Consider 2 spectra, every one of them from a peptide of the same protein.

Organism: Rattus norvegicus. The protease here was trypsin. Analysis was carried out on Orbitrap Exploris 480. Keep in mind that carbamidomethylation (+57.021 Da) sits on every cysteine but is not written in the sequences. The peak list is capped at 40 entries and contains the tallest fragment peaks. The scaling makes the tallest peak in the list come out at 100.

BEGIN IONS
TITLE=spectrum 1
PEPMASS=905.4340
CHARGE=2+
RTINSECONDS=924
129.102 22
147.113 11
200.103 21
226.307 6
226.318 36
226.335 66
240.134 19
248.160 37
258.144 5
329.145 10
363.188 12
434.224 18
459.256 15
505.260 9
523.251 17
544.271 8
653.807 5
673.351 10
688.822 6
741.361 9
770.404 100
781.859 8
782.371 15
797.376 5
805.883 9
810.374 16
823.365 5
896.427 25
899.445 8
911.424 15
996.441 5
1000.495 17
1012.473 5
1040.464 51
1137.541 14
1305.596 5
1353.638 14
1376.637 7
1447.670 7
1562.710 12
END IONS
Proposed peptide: AQEKSEHTEPPAAADTK
Confidence: 0.99
Identified fragments:
  147.11 y1+
  248.16 y2+
  363.19 y3+
  434.22 y4+
  505.26 y5+
  673.35 y7+
  770.40 y8+
  899.45 y9+
  1000.50 y10+
  1137.54 y11+
  1353.64 y13+
  741.36 y14++
  805.88 y15++
  200.10 b2+
  329.15 b3+
  544.27 b5+
  810.37 b7+
  911.42 b8+
  1040.46 b9+
  1305.60 b12+
  1376.64 b13+
  688.82 b13++
  1447.67 b14+
  1562.71 b15+
  781.86 b15++
  129.10 y1-H2O+
  797.38 y15-NH3++
  823.37 b16-H2O++
  1012.47 a9+
  896.43 precursor-H2O++
  240.13 int. PAA
  258.14 int. EK
  523.25 int. PPAAAD

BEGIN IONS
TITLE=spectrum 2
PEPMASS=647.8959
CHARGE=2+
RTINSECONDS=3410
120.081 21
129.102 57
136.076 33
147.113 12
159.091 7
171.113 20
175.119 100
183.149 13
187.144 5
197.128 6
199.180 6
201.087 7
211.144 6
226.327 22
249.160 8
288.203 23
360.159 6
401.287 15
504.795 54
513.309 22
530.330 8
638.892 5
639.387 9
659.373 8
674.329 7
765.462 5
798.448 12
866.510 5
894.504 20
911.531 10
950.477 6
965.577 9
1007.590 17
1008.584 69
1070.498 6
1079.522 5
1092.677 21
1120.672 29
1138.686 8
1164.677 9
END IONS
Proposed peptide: LGVPIREELLR
Confidence: 0.99
Identified fragments:
  175.12 y1+
  288.20 y2+
  401.29 y3+
  530.33 y4+
  659.37 y5+
  513.31 y8++
  171.11 b2+
  765.46 b7+
  894.50 b8+
  1007.59 b9+
  1120.67 b10+
  798.45 y6-NH3+
  911.53 y7-NH3+
  1008.58 y8-NH3+
  504.80 y8-NH3++
  1164.68 y10-NH3+
  866.51 a8+
  1092.68 a10+
  638.89 precursor-H2O++
  639.39 precursor-NH3++
  183.15 int. PI-CO
  197.13 int. VP
  211.14 int. PI

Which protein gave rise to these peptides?
Na(+)/H(+) exchange regulatory cofactor NHE-RF1 (Nherf1, Q9JJ19).

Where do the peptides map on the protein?
LGVPIREELLR (102-112), AQEKSEHTEPPAAADTK (113-129).

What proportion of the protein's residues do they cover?
Out of 356 residues, 28; that is 8%.